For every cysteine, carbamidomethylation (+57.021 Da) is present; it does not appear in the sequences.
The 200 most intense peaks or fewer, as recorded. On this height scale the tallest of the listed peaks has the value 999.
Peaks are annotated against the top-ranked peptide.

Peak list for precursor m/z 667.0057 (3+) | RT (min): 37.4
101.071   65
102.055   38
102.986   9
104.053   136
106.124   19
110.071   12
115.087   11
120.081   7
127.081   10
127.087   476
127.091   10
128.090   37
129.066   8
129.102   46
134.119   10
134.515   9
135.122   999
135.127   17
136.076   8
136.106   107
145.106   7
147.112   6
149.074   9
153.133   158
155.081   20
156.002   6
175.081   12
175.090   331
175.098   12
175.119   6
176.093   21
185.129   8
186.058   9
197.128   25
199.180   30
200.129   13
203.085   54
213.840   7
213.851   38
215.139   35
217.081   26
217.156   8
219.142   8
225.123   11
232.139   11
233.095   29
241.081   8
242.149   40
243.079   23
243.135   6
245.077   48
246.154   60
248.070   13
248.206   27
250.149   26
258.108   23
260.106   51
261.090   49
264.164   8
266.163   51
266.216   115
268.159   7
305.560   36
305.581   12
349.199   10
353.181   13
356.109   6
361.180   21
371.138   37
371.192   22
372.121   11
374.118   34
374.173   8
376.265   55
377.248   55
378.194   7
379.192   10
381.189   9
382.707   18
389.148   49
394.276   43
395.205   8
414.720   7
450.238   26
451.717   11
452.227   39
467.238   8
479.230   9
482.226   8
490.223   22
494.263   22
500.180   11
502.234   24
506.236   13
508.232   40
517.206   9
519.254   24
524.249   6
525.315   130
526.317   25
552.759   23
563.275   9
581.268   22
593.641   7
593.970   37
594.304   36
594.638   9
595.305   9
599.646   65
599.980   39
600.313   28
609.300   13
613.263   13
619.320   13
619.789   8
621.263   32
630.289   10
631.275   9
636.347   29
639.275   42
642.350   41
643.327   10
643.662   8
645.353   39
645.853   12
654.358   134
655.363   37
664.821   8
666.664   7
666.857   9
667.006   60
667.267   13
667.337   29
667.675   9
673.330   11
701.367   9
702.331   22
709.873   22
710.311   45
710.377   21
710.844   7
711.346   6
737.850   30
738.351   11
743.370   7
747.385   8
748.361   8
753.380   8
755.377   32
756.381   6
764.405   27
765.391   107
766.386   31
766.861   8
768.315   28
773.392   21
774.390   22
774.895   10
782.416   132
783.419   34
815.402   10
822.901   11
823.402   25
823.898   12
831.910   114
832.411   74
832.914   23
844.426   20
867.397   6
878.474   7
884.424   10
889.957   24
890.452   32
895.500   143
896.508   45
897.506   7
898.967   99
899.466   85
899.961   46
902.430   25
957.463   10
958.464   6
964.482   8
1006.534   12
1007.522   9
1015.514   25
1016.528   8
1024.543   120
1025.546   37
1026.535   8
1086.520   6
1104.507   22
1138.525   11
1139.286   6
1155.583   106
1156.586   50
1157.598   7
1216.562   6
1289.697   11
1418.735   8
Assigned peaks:
y1 +K(+6): 153.133
y2 +L: 266.216
y3 +Q: 394.276
y4 +M: 525.315
y5 +E: 654.358
y6 +Q: 782.416
y7 +L: 895.500
y8 +E: 1024.543
y9 +M: 1155.583
y10 +K(+6): 1289.697
y10^2: 645.353
y11 +E: 1418.735
y11^2: 709.873
y12^2 +E: 774.390
y13^2 +D: 831.910
y14^2 +K(+6): 898.967
y14^3: 599.646
y15^2 +M: 964.482
y15^3: 643.327
b2 +AM: 203.085
b4 +K(+6)D: 452.227
b5 +E: 581.268
b6 +E: 710.311
b7 +K(+6): 844.426
b9 +ME: 1104.507
b9^2: 552.759
b10^2 +L: 609.300
b11^2 +Q: 673.330
b12^2 +E: 737.850
b14^2 +MQ: 867.397
y1-18: 135.122
y1-17: 136.106
y2-18: 248.206
y3-18: 376.265
y3-17: 377.248
y5-18: 636.347
y6-18: 764.405
y6-17: 765.391
y6-18^2: 382.707
y7-17: 878.474
y8-18: 1006.534
y8-17: 1007.522
y11-17^2: 701.367
y13-18^2: 822.901
y13-17^2: 823.402
y14-18^2: 889.957
y14-17^2: 890.452
b8-18: 957.463
b8-18^2: 479.230
b11-17^2: 664.821
a2: 175.090
prec^3: 667.006
EL-28 internal: 215.139
DE-28 internal: 217.081
EL-18 internal: 225.123
ME-28 internal: 233.095
LQ internal: 242.149
ME-18 internal: 243.079
EL internal: 243.135
DE internal: 245.077
EK(+6)-18 internal: 246.154
K(+6)D internal: 250.149
QE internal: 258.108
MQ internal: 260.106
ME internal: 261.090
EK(+6) internal: 264.164
MK(+6) internal: 266.163
ELQ-18 internal: 353.181
DEE-18 internal: 356.109
K(+6)DE-18 internal: 361.180
QEM-18 internal: 371.138
ELQ internal: 371.192
DEE internal: 374.118
MEL internal: 374.173
K(+6)DE internal: 379.192
MK(+6)D internal: 381.189
QEM internal: 389.148
EK(+6)M internal: 395.205
MELQ internal: 502.234
K(+6)DEE internal: 508.232
QEMQ internal: 517.206
EEK(+6)M internal: 524.249
Imm-Q: 101.071
Imm-E: 102.055
Imm-M: 104.053
a2 M+1: 176.093
y4 M+1: 526.317
y14^3 M+1: 599.980
y14^3 M+2: 600.313
y15^3 M+1: 643.662
y10^2 M+1: 645.853
y5 M+1: 655.363
prec^3 M+1: 667.337
prec^3 M+2: 667.675
y11^2 M+1: 710.377
b12^2 M+1: 738.351
y12^2 M+1: 774.895
y6 M+1: 783.419
y13-17^2 M+1: 823.898
y13^2 M+1: 832.411
y13^2 M+2: 832.914
y7 M+1: 896.508
y7 M+2: 897.506
y14^2 M+1: 899.466
y14^2 M+2: 899.961
b8-18 M+1: 958.464
y8 M+1: 1025.546
y9 M+1: 1156.586
y9 M+2: 1157.598
Candidate: AMK(+6)DEEK(+6)MELQEMQLK(+6) (confident)
Chemical formula: C64[13C]18H141N21O29S3 | Monoisotopic mass: 1997.9970 Da | Share of listed intensity explained: 75% | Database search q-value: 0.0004 | Measured neutral mass: 1997.995 Da

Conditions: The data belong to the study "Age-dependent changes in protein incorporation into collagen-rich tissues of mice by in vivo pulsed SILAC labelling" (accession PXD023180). organism=Mus musculus. The sample: treatment: pulsed SILAC heavy lysine diet. Proteolysis was carried out with trypsin. Ions fragmented via HCD.